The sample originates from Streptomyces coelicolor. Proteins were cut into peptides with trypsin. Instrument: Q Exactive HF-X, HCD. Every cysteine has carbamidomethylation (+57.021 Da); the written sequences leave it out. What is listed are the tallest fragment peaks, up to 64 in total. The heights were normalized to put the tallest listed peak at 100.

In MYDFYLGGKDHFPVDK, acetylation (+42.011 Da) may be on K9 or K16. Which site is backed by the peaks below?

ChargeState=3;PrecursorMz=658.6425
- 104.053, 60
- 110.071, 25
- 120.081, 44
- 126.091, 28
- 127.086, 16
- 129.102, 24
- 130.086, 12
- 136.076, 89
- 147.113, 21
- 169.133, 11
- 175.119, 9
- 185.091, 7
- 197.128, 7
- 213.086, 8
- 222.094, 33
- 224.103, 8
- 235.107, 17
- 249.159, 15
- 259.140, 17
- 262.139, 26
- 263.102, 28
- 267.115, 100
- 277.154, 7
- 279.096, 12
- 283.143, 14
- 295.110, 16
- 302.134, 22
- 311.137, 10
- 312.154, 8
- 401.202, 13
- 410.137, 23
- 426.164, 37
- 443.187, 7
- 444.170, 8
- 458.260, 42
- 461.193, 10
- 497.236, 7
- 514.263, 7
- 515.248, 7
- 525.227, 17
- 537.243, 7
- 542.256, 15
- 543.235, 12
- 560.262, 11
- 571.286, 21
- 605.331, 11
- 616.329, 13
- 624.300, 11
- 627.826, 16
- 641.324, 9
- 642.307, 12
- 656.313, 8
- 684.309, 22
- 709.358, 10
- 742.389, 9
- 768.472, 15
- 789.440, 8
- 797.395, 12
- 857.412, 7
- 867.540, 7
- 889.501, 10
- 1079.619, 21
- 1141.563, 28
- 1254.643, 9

K9 bears the modification, and the peptide is MYDFYLGGK[+42.0106]DHFPVDK. There is a fit between y1 at 147.113, y2 at 262.139 and y4 at 458.260 and K9, and none between y1 at 147.113, y2 at 262.139 and y4 at 458.260 and K16.

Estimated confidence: near certain, 99%
Peaks accounted for: 104.053 -> imm(M), 110.071 -> imm(H), 120.081 -> imm(F), 126.091 -> imm(K(ac)-NH3), 129.102 -> y1-H2O, 130.086 -> y1-NH3, 136.076 -> imm(Y), 147.113 -> y1, 169.133 -> int(PV-CO), 197.128 -> int(PV), 235.107 -> int(DF-CO), 249.159 -> int(YL-CO), 262.139 -> y2, 263.102 -> int(DF), 267.115 -> a2, 277.154 -> int(YL), 279.096 -> int(YD), 283.143 -> int(FY-CO), 295.110 -> b2, 311.137 -> int(FY), 312.154 -> int(PVD), 410.137 -> b3, 426.164 -> int(YDF), 458.260 -> y4, 514.263 -> y8^2, 571.286 -> y10^2, 605.331 -> y5, 627.826 -> y11^2, 709.358 -> y12^2, 742.389 -> y6, 857.412 -> y7, 1141.563 -> y10, 1254.643 -> y11